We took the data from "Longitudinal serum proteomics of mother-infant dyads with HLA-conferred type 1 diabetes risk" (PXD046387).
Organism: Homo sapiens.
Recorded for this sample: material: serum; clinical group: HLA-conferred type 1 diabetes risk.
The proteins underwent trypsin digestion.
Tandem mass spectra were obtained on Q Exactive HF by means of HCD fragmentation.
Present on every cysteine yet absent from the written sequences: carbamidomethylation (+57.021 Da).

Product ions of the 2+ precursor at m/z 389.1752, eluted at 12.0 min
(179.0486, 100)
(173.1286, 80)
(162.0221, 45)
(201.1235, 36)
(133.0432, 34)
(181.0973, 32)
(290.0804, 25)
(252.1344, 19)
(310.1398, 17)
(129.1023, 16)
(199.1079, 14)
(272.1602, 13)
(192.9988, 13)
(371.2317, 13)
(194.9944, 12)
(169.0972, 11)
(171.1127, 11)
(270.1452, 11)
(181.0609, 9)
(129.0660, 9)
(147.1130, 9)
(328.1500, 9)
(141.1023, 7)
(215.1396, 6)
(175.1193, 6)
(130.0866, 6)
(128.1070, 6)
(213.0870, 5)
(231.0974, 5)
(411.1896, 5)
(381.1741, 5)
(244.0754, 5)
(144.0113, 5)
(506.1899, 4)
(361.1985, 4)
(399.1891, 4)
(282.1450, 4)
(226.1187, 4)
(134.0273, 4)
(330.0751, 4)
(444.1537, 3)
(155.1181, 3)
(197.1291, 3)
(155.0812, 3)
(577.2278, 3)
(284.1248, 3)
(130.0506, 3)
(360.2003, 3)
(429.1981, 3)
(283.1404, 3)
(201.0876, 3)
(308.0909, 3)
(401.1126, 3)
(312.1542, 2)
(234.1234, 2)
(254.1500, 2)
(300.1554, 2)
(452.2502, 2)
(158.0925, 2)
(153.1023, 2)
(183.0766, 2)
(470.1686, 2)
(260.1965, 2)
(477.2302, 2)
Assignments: 179.0486 is y1+, 308.0909 is y2+, 506.1899 is y4+, 577.2278 is y5+, 201.1235 is b2+, 272.1602 is b3+, 290.0804 is y2-H2O+, 254.1500 is b3-H2O+, 452.2502 is b5-H2O+, 173.1286 is a2+, 252.1344 is APT-H2O internal, 270.1452 is APT internal, 310.1398 is PTE-H2O internal, 328.1500 is PTE internal, 399.1891 is APTE internal, 133.0432 is immonium C(cam)
Assignment: TVAPTEC
Chance of being right: 90%
Neutral mass: 776.336 Da; Termini: one end was not made by the enzyme